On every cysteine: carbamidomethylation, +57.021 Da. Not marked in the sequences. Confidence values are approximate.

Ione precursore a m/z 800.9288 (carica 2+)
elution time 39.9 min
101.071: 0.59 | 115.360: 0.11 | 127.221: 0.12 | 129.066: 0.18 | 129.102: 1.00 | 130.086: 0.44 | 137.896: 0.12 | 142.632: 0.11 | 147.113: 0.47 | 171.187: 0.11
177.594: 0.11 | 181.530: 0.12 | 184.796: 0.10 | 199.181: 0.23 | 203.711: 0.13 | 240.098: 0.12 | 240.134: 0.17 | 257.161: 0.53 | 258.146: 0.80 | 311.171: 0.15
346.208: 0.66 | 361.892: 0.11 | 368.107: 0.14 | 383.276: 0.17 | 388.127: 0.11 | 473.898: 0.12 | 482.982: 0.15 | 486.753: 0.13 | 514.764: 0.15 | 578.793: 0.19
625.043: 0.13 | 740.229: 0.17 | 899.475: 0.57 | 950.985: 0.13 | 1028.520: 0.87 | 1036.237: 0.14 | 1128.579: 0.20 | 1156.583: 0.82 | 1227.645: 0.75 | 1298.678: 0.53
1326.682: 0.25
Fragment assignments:
101.071  Q immonium
129.102  y1-H2O
130.086  y1-NH3
147.113  y1
199.181  a2
257.161  y2-H2O
258.146  y2-NH3
346.208  y3
383.276  b3
514.764  b8++
578.793  b9++
899.475  b7
1028.520  b8
1128.579  a9
1156.583  b9
1326.682  b11
Suggested sequence: LIRQQMEEQVAQK (99%)
Theoretical neutral mass: 1599.8403 Da
Precursor mass error: +1.7 ppm
Share of listed intensity explained: 65%
Protein match: Switch-associated protein 70 (Swap70, Q6A028)
Species: Mus musculus
Measured neutral mass: 1599.843 Da

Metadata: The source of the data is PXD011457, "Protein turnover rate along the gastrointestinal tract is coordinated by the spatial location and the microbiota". The sample was sourced from Mus musculus. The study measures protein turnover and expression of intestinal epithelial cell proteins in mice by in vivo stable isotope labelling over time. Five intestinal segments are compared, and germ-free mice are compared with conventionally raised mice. Conditions of this sample: fraction: SAX fraction pH 11. Enzyme used for proteolysis: trypsin. Fragmentation used: HCD.